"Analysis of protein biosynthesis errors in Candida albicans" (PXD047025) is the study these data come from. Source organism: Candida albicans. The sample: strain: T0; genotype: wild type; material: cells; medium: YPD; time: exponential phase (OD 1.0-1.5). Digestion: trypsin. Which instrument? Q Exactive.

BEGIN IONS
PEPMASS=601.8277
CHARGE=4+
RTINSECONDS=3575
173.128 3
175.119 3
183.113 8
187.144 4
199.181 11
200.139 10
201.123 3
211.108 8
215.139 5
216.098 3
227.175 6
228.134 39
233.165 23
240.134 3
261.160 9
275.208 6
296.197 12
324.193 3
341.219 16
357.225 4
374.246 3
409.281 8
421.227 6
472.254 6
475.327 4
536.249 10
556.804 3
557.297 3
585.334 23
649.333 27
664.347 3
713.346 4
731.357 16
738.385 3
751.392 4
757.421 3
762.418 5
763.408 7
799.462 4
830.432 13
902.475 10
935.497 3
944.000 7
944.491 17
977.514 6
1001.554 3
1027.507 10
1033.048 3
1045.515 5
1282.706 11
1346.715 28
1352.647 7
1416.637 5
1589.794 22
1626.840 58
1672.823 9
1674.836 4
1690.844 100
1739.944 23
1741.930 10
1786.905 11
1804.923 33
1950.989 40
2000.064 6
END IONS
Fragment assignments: 275.208 -> y2 +KK, 475.327 -> y4 +SI, 751.392 -> y6 +M[+15.9949]E, 1346.715 -> y11, 738.385 -> y12^2+ +E, 1589.794 -> y13 +N, 1690.844 -> y14 +T, 902.475 -> y15^2+ +I, 1950.989 -> y16 +F, 228.134 -> b2 +LN, 341.219 -> b3 +L, 1282.706 -> y11-CH4SO, 1626.840 -> y14-CH4SO, 1672.823 -> y14-H2O, 1786.905 -> y15-NH3, 211.108 -> b2-NH3, 324.193 -> b3-NH3, 200.139 -> a2, 173.128 -> SI-CO internal, 183.113 -> SI-H2O internal, 187.144 -> IT-CO internal, 199.181 -> LL-CO internal, 201.123 -> SI internal, 215.139 -> IT internal, 216.098 -> TN internal, 227.175 -> LL internal, 233.165 -> LF-CO internal, 261.160 -> LF internal, 374.246 -> LLF internal
Ranking:
* LNLLFITNEPRDNLM[+15.9949]ESIKK (prob. 0.99)
Molecular formula: C106H178N28O33S
Monoisotopic mass: 2403.2832 Da
Intensity explained: 60%
Cleavages seen: 11 of 19
Protein match: Large ribosomal subunit protein uL4m (YML6, A0A1D8PQQ9)
Protein positions: 199-218
Species: Candida albicans
Stretches of unproven order: L1-N2, P10-L14, M15-E16, S17-I18